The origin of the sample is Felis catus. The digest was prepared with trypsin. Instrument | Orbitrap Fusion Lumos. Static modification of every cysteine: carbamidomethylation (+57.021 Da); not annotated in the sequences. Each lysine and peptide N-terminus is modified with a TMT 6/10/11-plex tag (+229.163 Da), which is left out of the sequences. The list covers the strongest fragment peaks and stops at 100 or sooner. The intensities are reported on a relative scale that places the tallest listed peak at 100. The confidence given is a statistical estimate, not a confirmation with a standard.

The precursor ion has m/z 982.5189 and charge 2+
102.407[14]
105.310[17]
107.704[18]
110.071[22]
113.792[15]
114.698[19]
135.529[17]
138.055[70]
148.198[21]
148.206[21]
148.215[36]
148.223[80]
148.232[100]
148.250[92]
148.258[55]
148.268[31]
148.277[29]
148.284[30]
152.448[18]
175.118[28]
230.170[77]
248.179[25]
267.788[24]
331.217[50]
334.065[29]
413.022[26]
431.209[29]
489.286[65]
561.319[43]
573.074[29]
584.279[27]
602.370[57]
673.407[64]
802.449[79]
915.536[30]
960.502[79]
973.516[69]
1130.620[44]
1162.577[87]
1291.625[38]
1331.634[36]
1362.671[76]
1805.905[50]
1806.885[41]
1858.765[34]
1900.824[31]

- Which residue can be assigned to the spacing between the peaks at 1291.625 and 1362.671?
  The peaks are 71.046 apart, matching alanine (A) with residue mass 71.037.

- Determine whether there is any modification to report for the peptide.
  Nope.

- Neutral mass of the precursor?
  First m/z − 1.00728, then × 2: 1963.023 Da.

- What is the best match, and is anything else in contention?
  * TGTLAELNTSGELCIR (very high, 99%)

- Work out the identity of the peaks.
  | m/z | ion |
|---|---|
| 175.118 | y1 |
| 230.170 | tag ion |
| 331.217 | b1 |
| 431.209 | y3-17 |
| 489.286 | b3 |
| 561.319 | y4 |
| 602.370 | b4 |
| 673.407 | b5 |
| 802.449 | b6 |
| 915.536 | b7 |
| 973.516 | prec-18^2 |
| 1130.620 | b9 |
| 1162.577 | y10 |
| 1291.625 | y11 |
| 1362.671 | y12 |

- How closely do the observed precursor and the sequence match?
  m/z (calc) = 982.5196; error = -0.8 ppm.

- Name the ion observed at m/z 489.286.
  The identity of the m/z 489.286 peak is b3: the first 3 residues (TGT), charge 1+.